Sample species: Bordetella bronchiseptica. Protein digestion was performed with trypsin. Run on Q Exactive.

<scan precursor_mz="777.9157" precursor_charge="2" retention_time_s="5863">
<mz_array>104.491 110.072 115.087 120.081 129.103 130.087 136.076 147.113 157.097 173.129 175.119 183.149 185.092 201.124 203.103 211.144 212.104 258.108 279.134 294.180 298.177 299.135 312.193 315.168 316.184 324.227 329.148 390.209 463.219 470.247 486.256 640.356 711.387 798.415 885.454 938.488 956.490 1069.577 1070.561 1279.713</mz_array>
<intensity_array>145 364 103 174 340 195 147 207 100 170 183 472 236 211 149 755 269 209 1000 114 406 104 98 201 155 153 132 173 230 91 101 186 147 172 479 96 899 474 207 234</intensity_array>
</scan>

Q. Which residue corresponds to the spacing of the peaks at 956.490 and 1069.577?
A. The match is leucine or isoleucine (L/I): gap 113.087, residue mass 113.084.

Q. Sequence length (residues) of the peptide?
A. 16 amino acid residues.

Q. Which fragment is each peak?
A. 175.12 y1, 390.21 y4, 640.36 y6, 711.39 y7, 798.42 y8, 885.45 y9, 956.49 y10, 1069.58 y11, 1279.71 y13, 486.26 b5, 938.49 y10-H2O, 258.11 b3-H2O, 294.18 internal TPL-H2O, 312.19 internal TPL, 324.23 internal PLI, 110.07 imm H

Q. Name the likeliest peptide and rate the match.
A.
- SSTPLIASSAHLASGR | 0.99

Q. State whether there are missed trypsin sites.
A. None were missed.

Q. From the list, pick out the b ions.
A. b5.

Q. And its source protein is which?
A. Winged helix DNA-binding domain protein (L490_2795, A0ABR4RJR9), residues 2 to 17.

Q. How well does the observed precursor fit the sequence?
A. Since the calculated m/z is 777.9154, the error works out to +0.4 ppm.